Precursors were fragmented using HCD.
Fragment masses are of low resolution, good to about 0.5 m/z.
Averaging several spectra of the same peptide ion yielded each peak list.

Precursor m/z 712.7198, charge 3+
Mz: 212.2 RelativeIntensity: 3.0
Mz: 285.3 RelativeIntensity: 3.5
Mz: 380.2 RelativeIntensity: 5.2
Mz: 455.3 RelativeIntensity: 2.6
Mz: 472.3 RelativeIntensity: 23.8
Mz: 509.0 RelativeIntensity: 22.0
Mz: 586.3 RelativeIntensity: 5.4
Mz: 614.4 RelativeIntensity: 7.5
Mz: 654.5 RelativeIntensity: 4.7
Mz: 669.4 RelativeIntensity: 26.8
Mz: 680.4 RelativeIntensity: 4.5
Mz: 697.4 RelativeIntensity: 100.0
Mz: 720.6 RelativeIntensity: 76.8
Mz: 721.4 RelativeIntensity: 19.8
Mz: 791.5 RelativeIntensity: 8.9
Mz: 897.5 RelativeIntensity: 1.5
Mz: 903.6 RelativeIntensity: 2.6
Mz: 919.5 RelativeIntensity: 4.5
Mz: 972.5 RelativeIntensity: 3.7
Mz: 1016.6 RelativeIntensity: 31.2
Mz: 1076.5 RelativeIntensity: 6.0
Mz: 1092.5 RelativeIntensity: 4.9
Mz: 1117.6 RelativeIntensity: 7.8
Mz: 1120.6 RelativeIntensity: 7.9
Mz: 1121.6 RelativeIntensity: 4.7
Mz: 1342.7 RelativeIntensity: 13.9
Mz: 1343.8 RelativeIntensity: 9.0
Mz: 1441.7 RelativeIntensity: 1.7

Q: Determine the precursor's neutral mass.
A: 2135.138 Da, calculated as (m/z − 1.00728) × 3.

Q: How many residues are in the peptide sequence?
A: Residues: 19.

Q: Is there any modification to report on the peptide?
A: No.

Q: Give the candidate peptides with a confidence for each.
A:
* RDVTPQPPQTPQALLEFAK	99%

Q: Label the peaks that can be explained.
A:
ion	m/z
b5++	285.3
b4-NH3	455.3
b4	472.3
y9++	509.0
y11-H2O++	614.4
a6	669.4
b6-NH3	680.4
b6	697.4
y13++ or y6	720.6
y7	791.5
y8	919.5
y9	1016.6
y10	1117.6
b10	1120.6
b10 M+1	1121.6
y12	1342.7
y12 M+1	1343.8

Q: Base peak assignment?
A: The peak at m/z 697.4 belongs to b6, i.e. the first 6 residues (RDVTPQ), charge 1+.